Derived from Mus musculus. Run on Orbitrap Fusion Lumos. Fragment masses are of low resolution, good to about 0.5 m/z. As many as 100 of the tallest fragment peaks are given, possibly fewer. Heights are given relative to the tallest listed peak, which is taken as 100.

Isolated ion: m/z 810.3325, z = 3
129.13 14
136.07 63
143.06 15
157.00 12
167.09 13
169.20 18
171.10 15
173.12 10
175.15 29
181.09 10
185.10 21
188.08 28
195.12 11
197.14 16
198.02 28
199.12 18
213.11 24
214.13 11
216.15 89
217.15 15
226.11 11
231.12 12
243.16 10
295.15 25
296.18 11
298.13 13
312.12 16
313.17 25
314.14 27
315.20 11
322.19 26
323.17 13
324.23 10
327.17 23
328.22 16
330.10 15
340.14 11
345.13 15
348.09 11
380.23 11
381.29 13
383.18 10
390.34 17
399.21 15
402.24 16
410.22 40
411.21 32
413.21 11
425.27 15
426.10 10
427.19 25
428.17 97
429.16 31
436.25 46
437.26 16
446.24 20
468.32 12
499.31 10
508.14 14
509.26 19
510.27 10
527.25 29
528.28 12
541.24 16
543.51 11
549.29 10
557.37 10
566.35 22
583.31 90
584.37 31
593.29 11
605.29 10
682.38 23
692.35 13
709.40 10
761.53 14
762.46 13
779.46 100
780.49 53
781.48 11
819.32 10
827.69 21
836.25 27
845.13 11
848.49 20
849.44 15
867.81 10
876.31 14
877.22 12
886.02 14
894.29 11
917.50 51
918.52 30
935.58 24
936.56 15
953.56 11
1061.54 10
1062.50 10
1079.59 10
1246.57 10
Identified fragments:
- y6, 779.46
- b4-H2O, 428.17
- y4, 583.31
- b2, 216.15
- y6 M+1, 780.49
- y3, 436.25
- y4 M+1, 584.37
- b4-H2O M+1, 429.16
- b5-H2O, 527.25
- y1, 175.15
- a2, 188.08
- y2, 322.19
- y8-H3PO4, 935.58
- y5, 682.38
- b3-H2O, 327.17
- b4, 446.24
- y7-H3PO4, 848.49
- y6(2+), 390.34
- y3 M+1, 437.26
- b3, 345.13
- y8-H3PO4 M+1, 936.56
- b10(2+), 543.51
- y11-H3PO4, 1246.57
Call: NTETVPSQNNS(+79.97)GSSS(+79.97)PVFNFR
P(correct): 0.30
Alternatives: NTETVPS(+79.97)QNNSGSSS(+79.97)PVFNFR [0.25]; NTETVPSQNNSGS(+79.97)SS(+79.97)PVFNFR [0.10]; NTETVPS(+79.97)QNNS(+79.97)GSSSPVFNFR [0.05]
Same sequence; the site is what is uncertain.